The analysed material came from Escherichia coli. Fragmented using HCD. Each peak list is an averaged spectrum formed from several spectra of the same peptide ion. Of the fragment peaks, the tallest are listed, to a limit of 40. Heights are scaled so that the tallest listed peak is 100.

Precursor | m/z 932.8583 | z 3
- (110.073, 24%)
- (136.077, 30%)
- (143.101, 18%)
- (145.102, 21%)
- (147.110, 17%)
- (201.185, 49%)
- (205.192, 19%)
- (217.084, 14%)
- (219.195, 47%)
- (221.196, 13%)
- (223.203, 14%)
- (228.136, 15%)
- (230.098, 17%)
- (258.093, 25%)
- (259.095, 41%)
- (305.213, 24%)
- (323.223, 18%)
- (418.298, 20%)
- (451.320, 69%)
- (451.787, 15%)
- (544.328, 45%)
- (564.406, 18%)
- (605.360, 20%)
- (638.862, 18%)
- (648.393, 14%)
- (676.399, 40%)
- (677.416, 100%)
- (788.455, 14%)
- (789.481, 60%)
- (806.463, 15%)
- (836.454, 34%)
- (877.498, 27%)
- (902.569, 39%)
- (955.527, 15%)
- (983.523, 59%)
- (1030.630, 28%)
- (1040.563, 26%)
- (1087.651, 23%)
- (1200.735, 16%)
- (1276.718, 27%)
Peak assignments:
136.077	immonium Y
217.084	int(DT)
228.136	int(GLG)
305.213	whole tag
451.320	y1
605.360	b3
676.399	b4
677.416	y3
788.455	y4-H2O
789.481	b5
806.463	y4
877.498	y5
902.569	b6
1030.630	b7
1040.563	y6
1087.651	b8
1200.735	b9
Candidate: [iTRAQ8plex]-TAQALLQGLGGLDTLYAEPEK[iTRAQ8plex]
How sure: secure
Other candidates: none
Elemental formula: C111[13C]14H206N30[15N]2O39
Intensity explained: 49%
Bond coverage: 12 of 20
Protein match: DNA polymerase I (polA, P00582)
Residues whose order the peaks leave open: T1-Q3, G10-L15, P19-E20